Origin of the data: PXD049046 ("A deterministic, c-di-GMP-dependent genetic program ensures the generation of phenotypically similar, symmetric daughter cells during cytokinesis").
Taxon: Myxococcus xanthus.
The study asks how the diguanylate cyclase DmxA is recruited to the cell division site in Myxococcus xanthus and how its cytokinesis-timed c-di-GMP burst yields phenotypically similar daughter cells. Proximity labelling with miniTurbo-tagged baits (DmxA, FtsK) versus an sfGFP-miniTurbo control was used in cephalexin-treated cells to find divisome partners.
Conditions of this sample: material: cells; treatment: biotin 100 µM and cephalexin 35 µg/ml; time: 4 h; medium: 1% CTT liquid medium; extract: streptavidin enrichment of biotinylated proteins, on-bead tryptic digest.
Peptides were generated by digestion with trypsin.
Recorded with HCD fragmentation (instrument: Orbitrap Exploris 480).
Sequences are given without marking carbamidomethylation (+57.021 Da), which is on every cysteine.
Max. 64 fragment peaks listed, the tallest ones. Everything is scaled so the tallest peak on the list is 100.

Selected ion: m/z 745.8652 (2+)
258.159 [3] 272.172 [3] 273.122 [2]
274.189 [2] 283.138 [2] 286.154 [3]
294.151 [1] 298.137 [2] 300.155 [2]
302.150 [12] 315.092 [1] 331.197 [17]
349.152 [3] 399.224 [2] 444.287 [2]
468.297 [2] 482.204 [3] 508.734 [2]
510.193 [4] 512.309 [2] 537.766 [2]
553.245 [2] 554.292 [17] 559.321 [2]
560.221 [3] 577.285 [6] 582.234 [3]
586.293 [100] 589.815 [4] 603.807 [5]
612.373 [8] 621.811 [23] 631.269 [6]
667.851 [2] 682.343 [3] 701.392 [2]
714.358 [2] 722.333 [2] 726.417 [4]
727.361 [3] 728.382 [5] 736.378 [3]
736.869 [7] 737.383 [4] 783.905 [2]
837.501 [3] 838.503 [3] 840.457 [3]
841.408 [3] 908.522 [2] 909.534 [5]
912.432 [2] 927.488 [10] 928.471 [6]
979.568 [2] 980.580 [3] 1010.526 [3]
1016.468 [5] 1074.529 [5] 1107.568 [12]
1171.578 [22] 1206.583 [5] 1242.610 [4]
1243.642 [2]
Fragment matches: y3 +SPK at 331.197, y4 +L at 444.287, y6 +PA at 612.373, y7 +N at 726.417, y8 +N at 840.457, y9 +S at 927.488, y10 +M[Oxidation] at 1074.529, y10 2+ at 537.766, y11 +P at 1171.578, y11 2+ at 586.293, y12 +A at 1242.610, y12 2+ at 621.811, y10-CH4SO at 1010.526, y11-CH4SO 2+ at 554.292, y11-H2O 2+ at 577.285, y12-CH4SO 2+ at 589.815, b3-H2O at 302.150, parent-H2O 2+ at 736.869, NPA internal at 283.138
Proposed sequence: FTAPM[Oxidation]SNNPALSPK - 0.99
Mods: oxidation on M5; Molecular formula: C65H103N17O21S; Calculated monoisotopic mass: 1489.7235 Da; Intensity explained: 65%; Cleavages seen: 9 of 13; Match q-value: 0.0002; Source protein: Phosphoenolpyruvate carboxykinase [GTP] (pckG, A0AAE6KWQ7); Position in protein: 381-394; Order not shown by the fragments: F1-T2, P9-A10, S12-K14